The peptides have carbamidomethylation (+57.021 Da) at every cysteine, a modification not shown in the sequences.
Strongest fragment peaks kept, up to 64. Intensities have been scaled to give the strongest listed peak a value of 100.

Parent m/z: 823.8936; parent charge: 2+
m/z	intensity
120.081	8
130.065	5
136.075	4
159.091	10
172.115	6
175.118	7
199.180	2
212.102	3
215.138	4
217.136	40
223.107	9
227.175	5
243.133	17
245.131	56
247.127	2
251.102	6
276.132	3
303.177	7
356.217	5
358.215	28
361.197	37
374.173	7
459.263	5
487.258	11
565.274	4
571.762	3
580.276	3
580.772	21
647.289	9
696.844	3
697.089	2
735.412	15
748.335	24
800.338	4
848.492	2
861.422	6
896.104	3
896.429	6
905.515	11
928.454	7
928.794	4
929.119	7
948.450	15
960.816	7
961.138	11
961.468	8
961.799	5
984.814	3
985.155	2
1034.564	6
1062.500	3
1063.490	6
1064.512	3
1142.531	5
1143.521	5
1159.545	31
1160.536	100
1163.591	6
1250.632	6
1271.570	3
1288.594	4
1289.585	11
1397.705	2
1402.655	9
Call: MLLEPN(+0.98)SITGNDWR
How sure: near certain, 99%
Modifications: deamidation on N6 | Share of listed intensity explained: 66% | Cleavages seen: 10 of 13 | Source protein: UNC5C-like protein (UNC5CL, Q8IV45) | Residues: 418-431 | Organism: Homo sapiens | Neutral mass: 1645.773 Da | Residues whose order the peaks leave open: M1-L2, G10-D12
Identified fragments: immonium W 159.091, y(1) 175.118, int(LL-CO) 199.180, int(IT) 215.138, a(2) 217.136, int(LL) 227.175, int(LE) 243.133, b(2) 245.131, int(LLE) 356.217, b(3) 358.215, y(2) 361.197, a(4) 459.263, b(4) 487.258, y(10)-H2O^2 571.762, y(10)^2 580.772, y(5) 647.289, y(6) 748.335, y(7) 861.422, y(8) 948.450, y(9) 1063.490, y(10)-H2O 1142.531, y(10) 1160.536, y(11)-H2O 1271.570, y(11) 1289.585, y(12) 1402.655

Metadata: Taxonomy: Homo sapiens. Protease: trypsin. Fragmentation: HCD.